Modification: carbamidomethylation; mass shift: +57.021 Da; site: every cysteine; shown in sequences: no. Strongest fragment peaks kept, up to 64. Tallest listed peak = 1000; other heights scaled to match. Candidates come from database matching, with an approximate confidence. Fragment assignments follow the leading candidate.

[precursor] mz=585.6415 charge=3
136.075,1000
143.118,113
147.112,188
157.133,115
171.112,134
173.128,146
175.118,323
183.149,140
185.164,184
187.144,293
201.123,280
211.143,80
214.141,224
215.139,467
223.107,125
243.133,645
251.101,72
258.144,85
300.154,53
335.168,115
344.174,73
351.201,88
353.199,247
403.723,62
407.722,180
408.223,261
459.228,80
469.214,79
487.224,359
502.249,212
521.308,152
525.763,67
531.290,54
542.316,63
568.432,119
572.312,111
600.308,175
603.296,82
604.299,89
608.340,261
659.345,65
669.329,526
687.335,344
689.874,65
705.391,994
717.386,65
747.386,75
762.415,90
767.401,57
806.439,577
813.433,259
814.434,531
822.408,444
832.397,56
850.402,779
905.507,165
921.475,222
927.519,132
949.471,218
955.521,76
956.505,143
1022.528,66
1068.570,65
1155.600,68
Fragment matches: 147.112: y1, 351.201: y3, 408.223: y4, 521.308: y5, 608.340: y6, 705.391: y7, 353.199: y7++, 806.439: y8, 403.723: y8++, 905.507: y9, 1068.570: y10, 1155.600: y11, 487.224: b4, 600.308: b5, 687.335: b6, 344.174: b6++, 850.402: b7, 949.471: b8, 525.763: b9++, 469.214: b4-H2O, 669.329: b6-H2O, 335.168: b6-H2O++, 832.397: b7-H2O, 459.228: a4, 572.312: a5, 659.345: a6, 822.408: a7, 921.475: a8, 143.118: LG-CO internal, 171.112: LG internal, 173.128: IS-CO internal, 187.144: TI-CO internal, 201.123: IS internal, 215.139: TI internal, 223.107: SY-CO internal, 251.101: SY internal, 258.144: SLG internal, 136.075: immonium Y
Match: RDNTISYVTPSLGGFK
Posterior probability: 99%
Alternative assignments: none
Theoretical neutral mass: 1753.8999 Da
Precursor mass error: +1.6 ppm
Intensity explained: 70%
Cleavages seen: 11 of 15
Observed mass: 1753.903 Da
Order taken from the database: R1-T4, G14-F15

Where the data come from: Peptides were produced with trypsin as the protease. The data come from Q Exactive.